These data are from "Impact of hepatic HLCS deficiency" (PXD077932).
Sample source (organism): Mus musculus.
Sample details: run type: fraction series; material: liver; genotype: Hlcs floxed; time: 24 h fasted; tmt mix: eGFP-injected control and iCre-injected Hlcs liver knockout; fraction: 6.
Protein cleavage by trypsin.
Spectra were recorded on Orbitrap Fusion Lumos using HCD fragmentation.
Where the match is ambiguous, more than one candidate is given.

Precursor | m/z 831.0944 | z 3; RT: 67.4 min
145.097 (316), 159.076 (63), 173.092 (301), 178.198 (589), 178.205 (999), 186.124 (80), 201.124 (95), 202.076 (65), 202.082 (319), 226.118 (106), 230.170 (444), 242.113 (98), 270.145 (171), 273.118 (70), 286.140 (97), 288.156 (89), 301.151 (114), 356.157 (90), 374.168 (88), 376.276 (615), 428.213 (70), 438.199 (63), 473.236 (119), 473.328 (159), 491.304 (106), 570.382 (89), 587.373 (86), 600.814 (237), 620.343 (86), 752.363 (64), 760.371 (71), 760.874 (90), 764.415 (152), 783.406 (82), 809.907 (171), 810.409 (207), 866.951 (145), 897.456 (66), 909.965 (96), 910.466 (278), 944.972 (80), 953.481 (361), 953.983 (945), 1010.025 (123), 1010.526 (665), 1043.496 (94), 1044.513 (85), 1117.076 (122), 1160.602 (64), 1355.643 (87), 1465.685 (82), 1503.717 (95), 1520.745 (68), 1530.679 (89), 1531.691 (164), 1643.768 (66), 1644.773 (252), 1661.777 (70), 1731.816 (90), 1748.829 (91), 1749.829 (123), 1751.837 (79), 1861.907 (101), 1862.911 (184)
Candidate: TASNVISSIVFGDRFNYEDK(+229.16) - high
Modifications: a TMT 6/10/11-plex tag on K20
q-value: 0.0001
From protein: Cytochrome P450 2A12 (Cyp2a12, P56593)
Position in protein: 176-195
Species: Mus musculus
Residues the ladder does not order: T1-A2, S3-N4, S8-I9, V10-D13
Fragment ions: 145.097: a2, 173.092: b2, 230.170: cleaved tag, 242.113: b3-18, 270.145: int(ISS-18), 273.118: int(ASN), 288.156: int(ISS), 301.151: int(SNV), 356.157: b4-18, 374.168: b4, 376.276: y1, 473.236: b5, 491.304: y2, 600.814: y7^2, 620.343: y3, 783.406: y4, 809.907: y11^2, 810.409: y11^2 13C, 897.456: y5, 909.965: y13^2, 944.972: y14-17^2, 953.481: y14^2, 1010.025: y15^2, 1044.513: y6, 1355.643: y9-17